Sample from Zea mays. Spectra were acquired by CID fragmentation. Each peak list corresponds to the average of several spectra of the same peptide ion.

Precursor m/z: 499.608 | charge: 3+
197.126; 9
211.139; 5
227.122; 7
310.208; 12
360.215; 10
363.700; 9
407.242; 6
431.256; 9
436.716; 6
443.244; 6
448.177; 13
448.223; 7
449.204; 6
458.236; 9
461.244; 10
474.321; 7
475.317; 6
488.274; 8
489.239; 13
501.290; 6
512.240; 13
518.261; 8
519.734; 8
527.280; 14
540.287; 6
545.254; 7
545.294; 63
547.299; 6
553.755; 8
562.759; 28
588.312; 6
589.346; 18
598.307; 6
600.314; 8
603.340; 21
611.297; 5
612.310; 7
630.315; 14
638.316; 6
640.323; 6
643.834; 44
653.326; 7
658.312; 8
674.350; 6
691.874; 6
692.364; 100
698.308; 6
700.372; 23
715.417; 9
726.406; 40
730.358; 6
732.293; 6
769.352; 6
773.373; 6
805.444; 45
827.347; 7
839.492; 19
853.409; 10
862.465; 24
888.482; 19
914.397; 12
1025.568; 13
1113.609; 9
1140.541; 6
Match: PLSSSWLHDTILK
Probability: 0.99
Modified residues: none
Chemical formula: C69H109N17O20
Explained intensity: 33%
Fragment annotation: 643.83 y11^2+, 726.41 y6, 562.76 b10^2+, 700.37 y12^2+, 839.49 y7, 589.35 y5, 630.32 a6, 512.24 b9^2+, 1025.57 y8, 448.18 int. SSSW, 363.70 y6^2+, 658.31 b6, 600.31 y10^2+, 553.76 b10-H2O^2+, 474.32 y4, 443.24 int. DTIL, 691.87 y12-NH3^2+, 211.14 b2